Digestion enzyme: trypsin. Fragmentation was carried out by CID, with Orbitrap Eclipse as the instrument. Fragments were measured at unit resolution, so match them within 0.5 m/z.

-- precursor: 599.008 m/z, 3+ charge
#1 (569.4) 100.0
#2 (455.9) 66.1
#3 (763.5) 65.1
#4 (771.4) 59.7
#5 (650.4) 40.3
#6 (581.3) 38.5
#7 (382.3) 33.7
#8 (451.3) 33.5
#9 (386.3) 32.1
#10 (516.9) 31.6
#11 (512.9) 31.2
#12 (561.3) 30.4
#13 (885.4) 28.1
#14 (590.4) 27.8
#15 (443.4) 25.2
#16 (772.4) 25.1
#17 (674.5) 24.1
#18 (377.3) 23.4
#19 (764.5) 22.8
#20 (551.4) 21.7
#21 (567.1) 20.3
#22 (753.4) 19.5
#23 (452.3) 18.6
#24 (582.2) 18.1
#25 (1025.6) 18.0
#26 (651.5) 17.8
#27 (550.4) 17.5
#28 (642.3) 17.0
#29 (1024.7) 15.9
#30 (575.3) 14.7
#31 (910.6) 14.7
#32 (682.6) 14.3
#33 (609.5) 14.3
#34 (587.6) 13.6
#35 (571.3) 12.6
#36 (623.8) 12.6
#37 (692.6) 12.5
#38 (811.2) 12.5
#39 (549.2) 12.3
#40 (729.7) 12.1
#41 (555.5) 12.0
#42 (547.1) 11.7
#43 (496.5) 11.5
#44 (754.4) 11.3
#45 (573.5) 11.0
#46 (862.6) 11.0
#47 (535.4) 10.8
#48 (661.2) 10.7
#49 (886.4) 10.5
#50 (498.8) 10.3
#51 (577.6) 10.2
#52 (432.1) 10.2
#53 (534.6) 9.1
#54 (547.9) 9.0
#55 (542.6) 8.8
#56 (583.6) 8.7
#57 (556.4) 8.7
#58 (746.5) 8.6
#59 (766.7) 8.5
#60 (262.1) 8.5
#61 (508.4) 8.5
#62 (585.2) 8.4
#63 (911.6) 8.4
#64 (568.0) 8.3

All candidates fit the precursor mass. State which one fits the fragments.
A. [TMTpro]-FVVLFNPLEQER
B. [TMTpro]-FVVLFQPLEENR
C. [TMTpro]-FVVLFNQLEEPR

Answer: A
Number of matched b and y ions: 15 for A, 10 for B and 12 for C.

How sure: 99%
Peak annotations:
b4^2+: 382.3
y6^2+: 386.3
y3: 432.1
y7^2+: 443.4
b6^2+: 512.9
y8^2+: 516.9
b2: 551.4
y4 or b7^2+: 561.3
y9^2+: 573.5
b3: 650.4
b3 iso1: 651.5
b9^2+: 682.6
b10^2+: 746.5
b4: 763.5
b4 iso1: 764.5
y6: 771.4
y6 iso1: 772.4
b11^2+: 811.2
y7: 885.4
y7 iso1: 886.4
b5: 910.6
b5 iso1: 911.6
b6: 1024.7